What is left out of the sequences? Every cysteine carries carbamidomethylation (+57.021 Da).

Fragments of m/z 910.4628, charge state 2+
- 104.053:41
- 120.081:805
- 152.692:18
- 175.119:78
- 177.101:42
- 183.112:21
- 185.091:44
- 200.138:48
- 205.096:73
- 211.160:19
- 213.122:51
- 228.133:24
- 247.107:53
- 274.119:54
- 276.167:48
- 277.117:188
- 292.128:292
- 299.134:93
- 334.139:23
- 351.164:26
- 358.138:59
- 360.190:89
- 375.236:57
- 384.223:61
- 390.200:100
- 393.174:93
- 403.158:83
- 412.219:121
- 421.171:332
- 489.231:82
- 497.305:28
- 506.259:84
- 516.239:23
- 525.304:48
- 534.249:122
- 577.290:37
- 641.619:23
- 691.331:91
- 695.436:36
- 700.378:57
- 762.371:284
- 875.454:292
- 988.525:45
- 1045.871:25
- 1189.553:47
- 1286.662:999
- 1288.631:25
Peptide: SGFELPANIISNSDVTR
Probability correct: 0.99
Mods: none
Formula: C78H126N22O28
Calculated monoisotopic mass: 1818.9112 Da
Error: -0.1 ppm
Backbone bonds with an ion: 8 of 16
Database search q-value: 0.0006
From protein: L2 (DASC09_023710, A0AAV5QK44)
Residues: 267-283
Observed mass: 1818.911 Da
Order not fixed by the main ion series: S1-F3, P6-S11, S13-D14
Peak labels:
m/z 1286.66: y12
m/z 120.08: Imm-F
m/z 421.17: b4
m/z 292.13: b3
m/z 277.12: int(FE)
m/z 534.25: b5
m/z 390.20: int(FEL)
m/z 393.17: a4
m/z 691.33: y6
m/z 506.26: a5
m/z 403.16: b4-H2O
m/z 175.12: y1
m/z 205.10: int(GF)
m/z 700.38: y13 2+
m/z 375.24: y3
m/z 274.12: b3-H2O
m/z 276.17: y2
m/z 200.14: int(NI-CO)
m/z 177.10: int(GF-CO)
m/z 577.29: y5
m/z 228.13: int(NI)
m/z 334.14: int(GFE)
m/z 516.24: b5-H2O

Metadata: Organism: Saccharomycopsis capsularis. The digestion used trypsin. Run on Q Exactive. These are deconvoluted peaks, so an ion of higher charge, the precursor included, can appear at its 1+ m/z.